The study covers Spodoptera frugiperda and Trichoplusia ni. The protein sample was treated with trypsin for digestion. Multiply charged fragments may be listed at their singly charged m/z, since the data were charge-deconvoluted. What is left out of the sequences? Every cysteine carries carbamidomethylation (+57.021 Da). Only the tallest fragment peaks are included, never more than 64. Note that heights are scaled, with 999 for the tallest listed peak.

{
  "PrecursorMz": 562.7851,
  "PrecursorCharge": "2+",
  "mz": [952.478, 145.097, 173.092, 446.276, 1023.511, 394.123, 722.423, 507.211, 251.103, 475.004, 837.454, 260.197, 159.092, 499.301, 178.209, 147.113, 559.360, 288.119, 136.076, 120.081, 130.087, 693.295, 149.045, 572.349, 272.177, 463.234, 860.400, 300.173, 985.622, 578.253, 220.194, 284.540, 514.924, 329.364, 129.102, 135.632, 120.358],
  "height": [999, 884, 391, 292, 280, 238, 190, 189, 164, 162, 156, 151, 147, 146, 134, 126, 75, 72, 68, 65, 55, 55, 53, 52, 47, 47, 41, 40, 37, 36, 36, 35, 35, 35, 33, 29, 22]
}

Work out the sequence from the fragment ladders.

Precursor m/z = 562.7851, charge = 2+, neutral mass = 1123.556 Da.

Starting from water plus a proton (19.018), the y series reads from the C-terminus:
y1 147.113: +128.095 = K
y2 260.197: +113.084 = L/I
y3 446.276: +186.079 = W
y4 559.360: +113.084 = L/I
y5 722.423: +163.063 = Y
y6 837.454: +115.031 = D
y7 952.478: +115.024 = D
y8 1023.511: +71.033 = A
Gap between the last y ion and the whole peptide (MH+): 101.05 = T

b ladder as read from the N-terminus, with a proton (1.007) as the base:
b2 173.092: +172.085 = a gap consistent with A + T
b3 288.119: +115.027 = D

It matches TADDYLWLK, which is 1123.555 Da by calculation. These steps cannot tell L from I.

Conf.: firm, 99%
Matched peaks: y7 (952.478) | a2 (145.097) | b2 (173.092) | y3 (446.276) | y8 (1023.511) | internal DDY (394.123) | y5 (722.423) | internal DDYL (507.211) | y6 (837.454) | y2 (260.197) | immonium W (159.092) | y1 (147.113) | y4 (559.360) | b3 (288.119) | immonium Y (136.076) | y1-NH3 (130.087) | internal LW-CO (272.177) | internal YLW (463.234) | internal LW (300.173) | y1-H2O (129.102)